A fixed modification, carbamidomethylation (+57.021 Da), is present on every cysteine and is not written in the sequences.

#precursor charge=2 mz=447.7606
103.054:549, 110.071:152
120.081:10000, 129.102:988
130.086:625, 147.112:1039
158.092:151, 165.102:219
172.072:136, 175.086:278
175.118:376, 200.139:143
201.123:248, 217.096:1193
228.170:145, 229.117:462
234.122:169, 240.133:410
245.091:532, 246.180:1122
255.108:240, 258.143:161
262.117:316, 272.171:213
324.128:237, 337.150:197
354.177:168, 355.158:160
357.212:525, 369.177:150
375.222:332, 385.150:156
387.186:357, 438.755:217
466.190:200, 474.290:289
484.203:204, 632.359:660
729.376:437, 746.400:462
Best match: unassigned
Observed mass: 893.507 Da

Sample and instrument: Digest: trypsin. The fragmentation method was HCD, and the measurements were made on Q Exactive HF.